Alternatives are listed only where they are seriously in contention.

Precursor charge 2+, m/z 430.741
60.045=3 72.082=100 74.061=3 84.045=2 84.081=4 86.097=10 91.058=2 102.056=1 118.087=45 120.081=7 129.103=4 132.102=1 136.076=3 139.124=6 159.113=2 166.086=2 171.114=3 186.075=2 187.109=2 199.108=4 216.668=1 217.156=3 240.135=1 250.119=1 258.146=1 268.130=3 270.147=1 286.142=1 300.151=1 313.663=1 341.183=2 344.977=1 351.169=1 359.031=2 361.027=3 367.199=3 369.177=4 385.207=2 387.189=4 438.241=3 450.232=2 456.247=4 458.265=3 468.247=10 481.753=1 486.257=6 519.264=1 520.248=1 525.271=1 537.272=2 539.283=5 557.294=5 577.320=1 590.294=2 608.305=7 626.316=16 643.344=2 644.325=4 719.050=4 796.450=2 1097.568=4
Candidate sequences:
1. TPTSVASVV (prob. 95%)
Chemical formula: C37H65N9O14
Share of listed intensity explained: 71%
Backbone bonds with an ion: 6 of 8
Protein: Transcriptional repressor p66-alpha (GATAD2A, Q86YP4)
Position in protein: 327-335
Measured neutral mass: 859.467 Da
Matched peaks: y1 at 118.087; y2 at 217.156; b2 at 199.108; b4 at 387.189; b5 at 486.257; b6 at 557.294; b7 at 644.325; b4-18 at 369.177; b5-18 at 468.247; b6-18 at 539.283; b7-18 at 626.316; a1 at 74.061; a2 at 171.114; a5 at 458.265; internal SV-28 at 159.113; internal SV at 187.109; internal SVA-18 at 240.135; internal SVA at 258.146; internal PTS-18 at 268.130; internal PTS at 286.142; internal PTSV at 385.207; internal PTSVA at 456.247; imm S at 60.045; imm V at 72.082

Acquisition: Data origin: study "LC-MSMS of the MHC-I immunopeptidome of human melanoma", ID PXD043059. The analysed material came from Homo sapiens. Conditions of this sample: extract: MHC class I immunoprecipitated peptides. These peptides were analyzed without prior protease digestion. Data acquired on orbitrap.